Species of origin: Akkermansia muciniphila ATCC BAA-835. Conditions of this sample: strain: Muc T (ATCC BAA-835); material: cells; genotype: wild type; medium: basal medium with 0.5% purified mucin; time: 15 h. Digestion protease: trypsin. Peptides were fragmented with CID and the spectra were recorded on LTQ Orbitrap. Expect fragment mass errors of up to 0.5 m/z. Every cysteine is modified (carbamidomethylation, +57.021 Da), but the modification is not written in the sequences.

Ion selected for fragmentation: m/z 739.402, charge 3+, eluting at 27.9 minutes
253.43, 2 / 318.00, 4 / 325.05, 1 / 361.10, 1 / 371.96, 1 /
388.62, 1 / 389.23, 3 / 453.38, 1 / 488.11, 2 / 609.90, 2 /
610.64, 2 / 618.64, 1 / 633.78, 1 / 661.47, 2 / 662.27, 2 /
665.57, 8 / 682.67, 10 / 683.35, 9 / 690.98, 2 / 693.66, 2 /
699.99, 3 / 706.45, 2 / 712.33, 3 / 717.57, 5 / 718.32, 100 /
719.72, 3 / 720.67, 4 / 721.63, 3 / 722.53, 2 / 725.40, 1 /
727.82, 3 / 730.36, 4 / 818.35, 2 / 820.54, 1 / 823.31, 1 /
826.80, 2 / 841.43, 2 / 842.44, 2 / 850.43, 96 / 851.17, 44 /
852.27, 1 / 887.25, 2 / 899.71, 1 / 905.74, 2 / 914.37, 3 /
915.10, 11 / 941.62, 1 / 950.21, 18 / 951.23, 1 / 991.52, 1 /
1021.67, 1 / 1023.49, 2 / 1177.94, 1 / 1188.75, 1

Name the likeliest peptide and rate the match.
GLM(ox)AKPSGEIIERPITANFR
Chance of being right: 0.99

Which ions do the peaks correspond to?
b3 318.00 | b4 389.23 | y11++ 665.57 | y18+++ 682.67 | b7-H2O 683.35 | b13++ 699.99 | y15-H2O++ 841.43 | y15++ 850.43 | b9 887.25 | y16++ 914.37 | y17++ 950.21 | y18++ 1023.49

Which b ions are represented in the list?
b3, b4, b9 and b13.

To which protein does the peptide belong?
DNA-directed RNA polymerase subunit beta' (rpoC, B2UQY1), residues 747 to 766.

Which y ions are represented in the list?
y11, y15, y16, y17 and y18.